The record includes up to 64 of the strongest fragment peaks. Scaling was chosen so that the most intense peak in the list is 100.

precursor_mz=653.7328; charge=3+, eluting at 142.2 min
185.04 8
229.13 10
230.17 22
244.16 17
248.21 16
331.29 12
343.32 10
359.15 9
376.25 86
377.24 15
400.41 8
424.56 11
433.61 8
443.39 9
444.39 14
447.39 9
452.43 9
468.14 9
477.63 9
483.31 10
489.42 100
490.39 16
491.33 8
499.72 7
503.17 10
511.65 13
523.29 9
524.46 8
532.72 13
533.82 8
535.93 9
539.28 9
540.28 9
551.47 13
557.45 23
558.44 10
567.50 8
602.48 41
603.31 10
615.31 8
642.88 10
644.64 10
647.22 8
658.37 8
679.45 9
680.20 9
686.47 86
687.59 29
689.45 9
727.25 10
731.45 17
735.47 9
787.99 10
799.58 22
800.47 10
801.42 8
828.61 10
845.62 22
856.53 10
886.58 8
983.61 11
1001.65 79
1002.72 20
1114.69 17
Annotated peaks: [(331.29, "b1"), (376.25, "y1"), (377.24, "y1 M+1"), (444.39, "b2"), (489.42, "y2"), (490.39, "y2 M+1"), (557.45, "b3"), (558.44, "b3 M+1"), (602.48, "y3"), (603.31, "y3 M+1"), (679.45, "b10++"), (686.47, "b4"), (687.59, "b4 M+1"), (731.45, "y4"), (799.58, "b5"), (800.47, "b5 M+1"), (845.62, "y5"), (886.58, "b6"), (983.61, "b7-H2O"), (1001.65, "b7"), (1002.72, "b7 M+1"), (1114.69, "b8")]
Putative IDs:
- [+229.1629]-TLLEISDLNELLK[+229.1629] (high)
Modifications: a TMT 6/10/11-plex tag on the N-terminus and a TMT 6/10/11-plex tag on K13; Share of listed intensity explained: 61%; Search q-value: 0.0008; Source protein: Large ribosomal subunit protein bL12m (MRPL12, P52815); Observed mass: 1958.177 Da; Order not shown by the fragments: none

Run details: The biological source of the sample is Homo sapiens. Protease: trypsin. Peptides were fragmented with HCD and the spectra were recorded on Orbitrap Fusion. Fragment masses are of low resolution, good to about 0.5 m/z.